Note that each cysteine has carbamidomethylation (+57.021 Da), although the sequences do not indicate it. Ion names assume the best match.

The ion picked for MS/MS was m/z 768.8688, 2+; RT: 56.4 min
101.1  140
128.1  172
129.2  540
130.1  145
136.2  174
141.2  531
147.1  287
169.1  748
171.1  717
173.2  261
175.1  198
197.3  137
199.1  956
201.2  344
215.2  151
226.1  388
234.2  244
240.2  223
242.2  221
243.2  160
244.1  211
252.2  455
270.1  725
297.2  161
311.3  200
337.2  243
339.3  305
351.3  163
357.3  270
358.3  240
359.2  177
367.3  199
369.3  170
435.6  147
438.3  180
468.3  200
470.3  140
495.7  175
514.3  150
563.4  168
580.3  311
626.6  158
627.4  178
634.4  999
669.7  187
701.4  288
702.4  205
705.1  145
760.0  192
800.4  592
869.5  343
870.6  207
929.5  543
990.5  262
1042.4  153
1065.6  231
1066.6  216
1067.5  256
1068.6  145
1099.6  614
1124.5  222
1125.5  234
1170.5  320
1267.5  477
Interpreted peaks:
147.1 y1
234.2 y2
580.3 y4
800.4 y6
929.5 y7
1042.4 y8
1099.6 y9
1170.5 y10
1267.5 y11
634.4 y11++
199.1 b2
270.1 b3
367.3 b4
438.3 b5
129.2 y1-H2O
563.4 y4-NH3
252.2 b3-H2O
171.1 a2
242.2 a3
760.0 precursor-H2O++
136.2 imm. Y
Best hit: TPAPAGLEGYW[Dioxidation]QSK, very likely, 85%
PTMs: dioxidation on W11
Elemental formula: C69H101N17O23
Calculated mass: 1535.7256 Da
Intensity explained: 48%
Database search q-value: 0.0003
Measured neutral mass: 1535.723 Da
Order not fixed by the main ion series: T1-P2, G9-Y10, W11-Q12

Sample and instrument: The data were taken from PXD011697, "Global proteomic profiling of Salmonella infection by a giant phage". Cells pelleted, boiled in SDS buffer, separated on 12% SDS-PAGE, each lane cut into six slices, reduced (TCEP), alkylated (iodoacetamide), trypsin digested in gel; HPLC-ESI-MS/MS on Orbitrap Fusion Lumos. Sample details: organism: Salmonella enterica serovar Typhimurium; material: cells; medium: M9CA medium with glucose. The digest was prepared with trypsin. Instrument used: Orbitrap Fusion Lumos. Expect fragment mass errors of up to 0.5 m/z.